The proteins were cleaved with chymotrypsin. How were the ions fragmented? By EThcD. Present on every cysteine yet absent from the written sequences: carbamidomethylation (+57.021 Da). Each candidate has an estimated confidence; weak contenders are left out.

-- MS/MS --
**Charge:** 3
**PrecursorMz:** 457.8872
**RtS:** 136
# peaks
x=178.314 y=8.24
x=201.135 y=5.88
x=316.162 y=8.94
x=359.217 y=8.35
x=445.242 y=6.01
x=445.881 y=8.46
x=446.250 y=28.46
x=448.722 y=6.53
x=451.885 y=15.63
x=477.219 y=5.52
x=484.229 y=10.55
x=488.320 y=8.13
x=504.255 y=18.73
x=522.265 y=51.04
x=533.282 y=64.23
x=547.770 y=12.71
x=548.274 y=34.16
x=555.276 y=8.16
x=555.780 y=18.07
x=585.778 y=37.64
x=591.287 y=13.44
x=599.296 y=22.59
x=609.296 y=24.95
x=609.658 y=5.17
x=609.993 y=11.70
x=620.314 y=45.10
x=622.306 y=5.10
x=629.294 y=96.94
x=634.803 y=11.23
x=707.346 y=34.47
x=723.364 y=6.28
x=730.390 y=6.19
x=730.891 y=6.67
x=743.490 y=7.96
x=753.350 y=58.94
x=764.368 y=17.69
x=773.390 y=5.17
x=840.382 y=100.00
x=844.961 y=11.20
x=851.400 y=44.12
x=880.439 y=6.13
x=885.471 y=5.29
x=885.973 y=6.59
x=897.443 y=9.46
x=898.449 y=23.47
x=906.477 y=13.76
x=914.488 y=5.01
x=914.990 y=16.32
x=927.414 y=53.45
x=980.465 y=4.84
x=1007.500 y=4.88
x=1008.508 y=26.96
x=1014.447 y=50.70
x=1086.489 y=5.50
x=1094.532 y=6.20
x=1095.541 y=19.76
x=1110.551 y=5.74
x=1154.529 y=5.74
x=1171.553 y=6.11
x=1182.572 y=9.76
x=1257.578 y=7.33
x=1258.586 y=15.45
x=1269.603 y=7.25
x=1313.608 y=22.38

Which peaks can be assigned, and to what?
{"723.364": "y7", "1110.551": "y11", "555.780": "y11^2+", "599.296": "y12^2+ +S", "359.217": "z3 +RSL", "446.250": "z4 +S", "533.282": "z5 +S", "620.314": "z6 +S", "707.346": "z7 +S", "764.368": "z8 +G", "851.400": "z9 +S", "1007.500": "z10 +R", "504.255": "z10^2+", "1094.532": "z11 +S", "547.770": "z11^2+", "591.287": "z12^2+ +S", "634.803": "z13^2+ +S", "522.265": "c5", "609.296": "c6 +S", "753.350": "c8 +GS", "840.382": "c9 +S", "927.414": "c10 +S", "1014.447": "c11 +S", "585.778": "c12^2+ +R", "1257.578": "c13 +S", "629.294": "c13^2+", "445.242": "y4-NH3", "1008.508": "z10+H", "1095.541": "z11+H", "1182.572": "z12+H", "1269.603": "z13+H", "451.885": "precursor-H2O^3+"}

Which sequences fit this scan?
SSSSRSGSSSSRSL
Reliability: 0.99
Competing matches: none

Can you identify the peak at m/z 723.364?
The peak at m/z 723.364 is the ion y7, which here means the last 7 residues (SSSSRSL), charge 1+.

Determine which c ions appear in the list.
c5, c6, c8, c9, c10, c11, c12 and c13.